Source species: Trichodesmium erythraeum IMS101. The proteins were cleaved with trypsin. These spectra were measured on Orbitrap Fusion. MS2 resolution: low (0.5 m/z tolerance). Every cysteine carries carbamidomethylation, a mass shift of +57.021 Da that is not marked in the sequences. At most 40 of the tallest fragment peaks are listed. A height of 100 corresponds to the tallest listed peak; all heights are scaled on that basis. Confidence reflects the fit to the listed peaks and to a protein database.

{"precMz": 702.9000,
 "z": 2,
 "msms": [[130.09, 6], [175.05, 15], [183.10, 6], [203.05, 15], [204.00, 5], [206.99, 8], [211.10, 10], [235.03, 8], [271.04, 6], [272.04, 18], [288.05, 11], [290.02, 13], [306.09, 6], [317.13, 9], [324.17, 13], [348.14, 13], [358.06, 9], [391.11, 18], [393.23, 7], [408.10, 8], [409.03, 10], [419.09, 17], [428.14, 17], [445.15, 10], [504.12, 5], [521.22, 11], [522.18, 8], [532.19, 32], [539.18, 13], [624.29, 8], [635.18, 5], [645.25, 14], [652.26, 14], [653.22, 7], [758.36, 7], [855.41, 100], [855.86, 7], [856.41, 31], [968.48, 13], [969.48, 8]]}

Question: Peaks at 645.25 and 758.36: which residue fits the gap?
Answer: That is a gap of 113.11, so it matches leucine or isoleucine (L/I) (residue mass 113.08).

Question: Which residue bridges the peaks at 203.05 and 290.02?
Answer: Delta = 86.97; match: serine (S) (residue mass 87.03).

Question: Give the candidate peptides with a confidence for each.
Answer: MASFLPLISQLGK
Estimated confidence: 99%

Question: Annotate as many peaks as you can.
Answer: 130.09 = y1-NH3; 175.05 = a2; 203.05 = b2; 204.00 = y2; 272.04 = b3-H2O; 290.02 = b3; 317.13 = y3; 409.03 = a4; 419.09 = b4-H2O; 428.14 = y4-NH3 or y8^2; 445.15 = y4; 532.19 = y5; 645.25 = y6; 758.36 = y7; 855.41 = y8; 968.48 = y9; 969.48 = y9 isotope

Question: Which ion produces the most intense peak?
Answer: The signal at m/z 855.41 corresponds to y8, namely the last 8 residues (PLISQLGK), charge 1+.

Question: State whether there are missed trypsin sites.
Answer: No.

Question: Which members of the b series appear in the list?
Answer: b2 and b3.

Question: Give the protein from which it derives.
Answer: RNA helicase (Tery_3732, Q10Y86), residues 404 to 416.